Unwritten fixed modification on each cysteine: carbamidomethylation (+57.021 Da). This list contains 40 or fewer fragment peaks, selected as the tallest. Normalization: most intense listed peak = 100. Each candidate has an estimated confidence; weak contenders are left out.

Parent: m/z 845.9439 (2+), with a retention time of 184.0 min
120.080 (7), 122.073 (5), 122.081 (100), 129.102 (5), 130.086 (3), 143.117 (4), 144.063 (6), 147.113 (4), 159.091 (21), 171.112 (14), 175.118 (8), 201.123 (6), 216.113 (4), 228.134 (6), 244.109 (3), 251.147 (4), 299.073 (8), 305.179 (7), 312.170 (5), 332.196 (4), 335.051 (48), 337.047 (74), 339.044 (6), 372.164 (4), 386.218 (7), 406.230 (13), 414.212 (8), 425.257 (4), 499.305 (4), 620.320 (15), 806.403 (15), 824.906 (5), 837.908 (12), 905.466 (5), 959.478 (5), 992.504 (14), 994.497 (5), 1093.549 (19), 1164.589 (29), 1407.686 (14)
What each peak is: y11 = 1164.59; Imm-W = 159.09; y10 = 1093.55; y7 = 806.40; y6 = 620.32; y9 = 992.50; y13 = 1407.69; b2 = 171.11; y4 = 406.23; internal GIGW = 414.21; y3 = 305.18; internal GIG = 228.13; y2-NH3 = 201.12; y8 = 905.47; y1-H2O = 129.10; a2 = 143.12; y1 = 147.11; y1-NH3 = 130.09
Putative IDs:
1) IGIGWATSVWDVTSAK 99%
Theoretical neutral mass: 1689.8726 Da | Matched intensity: 38% | Backbone bonds with an ion: 11 of 15 | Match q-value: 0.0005 | Neutral mass: 1689.873 Da | Order taken from the database: I1-G2, G4-W5, D11-V12, S14-A15

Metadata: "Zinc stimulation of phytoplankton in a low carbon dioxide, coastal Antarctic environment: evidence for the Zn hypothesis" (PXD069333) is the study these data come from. Experimental condition: organism: marine phytoplankton community (marine metagenome); material: seawater particulate biomass on GFF filter; setting: coastal Antarctic surface ocean, shipboard incubation; treatment: iron + zinc. Proteolysis was carried out with trypsin. The data come from Orbitrap Fusion.